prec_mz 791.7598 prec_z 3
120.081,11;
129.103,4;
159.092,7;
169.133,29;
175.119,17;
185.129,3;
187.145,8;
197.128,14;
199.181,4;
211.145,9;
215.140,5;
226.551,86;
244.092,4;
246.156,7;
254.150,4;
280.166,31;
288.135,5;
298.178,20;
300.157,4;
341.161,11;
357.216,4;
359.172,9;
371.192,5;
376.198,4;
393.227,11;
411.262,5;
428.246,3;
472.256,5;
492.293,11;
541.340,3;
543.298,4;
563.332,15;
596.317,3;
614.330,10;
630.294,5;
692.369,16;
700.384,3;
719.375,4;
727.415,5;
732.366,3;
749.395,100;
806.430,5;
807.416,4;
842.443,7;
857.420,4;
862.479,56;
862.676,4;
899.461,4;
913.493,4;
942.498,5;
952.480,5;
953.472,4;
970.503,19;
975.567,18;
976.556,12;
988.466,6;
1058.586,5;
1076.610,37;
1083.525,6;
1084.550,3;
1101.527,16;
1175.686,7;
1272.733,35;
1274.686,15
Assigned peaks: 175.119 is y_1; 246.156 is y_2; 393.227 is y_3; 492.293 is y_4; 563.332 is y_5; 692.369 is y_6; 749.395 is y_7; 862.479 is y_8; 975.567 is y_9; 1076.610 is y_10; 1175.686 is y_11; 1272.733 is y_12; 288.135 is b_2; 359.172 is b_3; 472.256 is b_4; 543.298 is b_5; 614.330 is b_6; 727.415 is b_7; 842.443 is b_8; 970.503 is b_10; 1101.527 is b_11; 376.198 is y_3-NH3; 732.366 is y_7-NH3; 942.498 is y_19-H2O(2+); 341.161 is b_3-H2O; 596.317 is b_6-H2O; 952.480 is b_10-H2O; 1083.525 is b_11-H2O; 169.133 is internal PV-CO; 185.129 is internal AI; 187.145 is internal TL-CO; 197.128 is internal PV; 215.140 is internal TL; 244.092 is internal DAG; 280.166 is internal PVT-H2O; 298.178 is internal PVT; 300.157 is internal ALD; 357.216 is internal TAIA; 371.192 is internal AALD; 411.262 is internal PVTL; 120.081 is imm(F); 159.092 is imm(W)
Leading candidate: WTAIAALDAGMPVTLIGEAVFAR
How sure: 0.99
Next best: none
Molecular formula: C109H173N27O30S
Theoretical neutral mass: 2372.2562 Da
Precursor error: +0.6 ppm
Share of listed intensity explained: 75%
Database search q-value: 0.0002

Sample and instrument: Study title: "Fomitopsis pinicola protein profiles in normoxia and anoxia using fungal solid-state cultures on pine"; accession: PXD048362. Origin (species): Fomitopsis pinicola. Digestion of the proteins employed trypsin. Analysis was carried out on Orbitrap Exploris 480.